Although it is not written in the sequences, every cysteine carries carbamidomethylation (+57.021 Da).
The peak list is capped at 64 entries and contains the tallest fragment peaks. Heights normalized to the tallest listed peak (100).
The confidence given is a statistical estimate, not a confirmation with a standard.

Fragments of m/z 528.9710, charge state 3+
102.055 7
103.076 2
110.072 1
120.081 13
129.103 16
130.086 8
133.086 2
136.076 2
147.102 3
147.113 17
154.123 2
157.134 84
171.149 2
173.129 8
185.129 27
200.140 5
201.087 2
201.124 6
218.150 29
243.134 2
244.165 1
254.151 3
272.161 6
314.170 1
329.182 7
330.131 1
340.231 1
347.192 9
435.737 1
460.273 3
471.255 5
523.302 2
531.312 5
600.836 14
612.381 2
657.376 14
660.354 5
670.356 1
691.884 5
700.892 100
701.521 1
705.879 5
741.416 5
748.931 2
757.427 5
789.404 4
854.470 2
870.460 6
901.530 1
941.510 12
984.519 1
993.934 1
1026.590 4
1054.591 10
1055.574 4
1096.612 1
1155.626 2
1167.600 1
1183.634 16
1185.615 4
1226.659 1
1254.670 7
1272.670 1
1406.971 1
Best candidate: ALSLARALEEALEAK, near certain, 99%
Modifications: none
Elemental formula: C69H121N19O23
Precursor error: +1.8 ppm
Intensity explained: 80%
Measured neutral mass: 1583.891 Da
Ion assignments: 147.113 (y1 +K) | 218.150 (y2 +A) | 347.192 (y3 +E) | 460.273 (y4 +L) | 531.312 (y5 +A) | 660.354 (y6 +E) | 789.404 (y7 +E) | 600.836 (y11^2+) | 657.376 (y12^2+ +L) | 700.892 (y13^2+ +S) | 757.427 (y14^2+ +L) | 185.129 (b2 +AL) | 272.161 (b3 +S) | 612.381 (b6 +LAR) | 1054.591 (b10) | 129.103 (y1-H2O) | 130.086 (y1-NH3) | 200.140 (y2-H2O) | 201.124 (y2-NH3) | 329.182 (y3-H2O) | 1183.634 (y11-NH3) | 691.884 (y13-H2O^2+) | 254.151 (b3-H2O) | 157.134 (a2) | 244.165 (a3) | 1026.590 (a10) | 523.302 (precursor-NH3^3+) | 201.087 (int. EA) | 243.134 (int. LE) | 314.170 (int. ALE) | 330.131 (int. EEA) | 102.055 (imm. E)

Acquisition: The sample under study is from Homo sapiens. Cleaved with trypsin. Ion dissociation was performed by HCD.